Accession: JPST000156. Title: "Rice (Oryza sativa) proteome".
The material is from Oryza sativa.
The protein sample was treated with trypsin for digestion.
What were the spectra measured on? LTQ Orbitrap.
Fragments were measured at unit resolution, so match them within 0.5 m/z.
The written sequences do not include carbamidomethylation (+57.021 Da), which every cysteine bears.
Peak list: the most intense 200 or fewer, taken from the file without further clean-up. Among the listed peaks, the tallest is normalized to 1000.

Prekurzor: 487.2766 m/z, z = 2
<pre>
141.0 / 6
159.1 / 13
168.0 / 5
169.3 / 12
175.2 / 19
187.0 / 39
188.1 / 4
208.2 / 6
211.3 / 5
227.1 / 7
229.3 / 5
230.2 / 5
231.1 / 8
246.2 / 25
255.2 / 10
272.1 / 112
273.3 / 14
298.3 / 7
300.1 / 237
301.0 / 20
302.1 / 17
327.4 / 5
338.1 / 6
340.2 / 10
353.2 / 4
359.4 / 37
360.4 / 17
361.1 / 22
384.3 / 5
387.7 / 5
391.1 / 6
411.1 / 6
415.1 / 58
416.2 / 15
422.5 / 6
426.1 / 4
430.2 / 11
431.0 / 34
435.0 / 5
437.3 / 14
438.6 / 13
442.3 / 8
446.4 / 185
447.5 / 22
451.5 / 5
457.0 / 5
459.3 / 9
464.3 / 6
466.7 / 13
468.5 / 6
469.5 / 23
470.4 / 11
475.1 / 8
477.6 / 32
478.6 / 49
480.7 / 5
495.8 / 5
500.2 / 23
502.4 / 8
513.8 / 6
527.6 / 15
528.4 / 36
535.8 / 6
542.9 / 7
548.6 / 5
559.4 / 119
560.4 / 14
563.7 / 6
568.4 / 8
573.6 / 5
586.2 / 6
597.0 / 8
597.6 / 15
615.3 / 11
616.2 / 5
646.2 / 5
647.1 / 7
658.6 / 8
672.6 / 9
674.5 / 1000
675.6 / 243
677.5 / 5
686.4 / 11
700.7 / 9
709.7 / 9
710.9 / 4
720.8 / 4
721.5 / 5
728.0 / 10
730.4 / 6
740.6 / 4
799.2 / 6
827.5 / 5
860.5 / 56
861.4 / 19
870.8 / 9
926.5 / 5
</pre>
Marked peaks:
mz,ion
246.2,y2 +AR
359.4,y3 +L
446.4,y4 +S
559.4,y5 +I
674.5,y6 +D
860.5,y7 +W
431.0,y7(2+)
300.1,b2 +IW
415.1,b3 +D
528.4,b4 +I
272.1,a2
478.6,precursor-18(2+)
416.2,b3+i
447.5,y4+i
560.4,y5+i
675.6,y6+i
861.4,y7+i
Best match: IWDISLAR
Posterior probability: 99%
Chemical formula: C45H72N12O12
Explained intensity: 75%
Bonds covered: 6 of 7
Order not shown by the fragments: A7-R8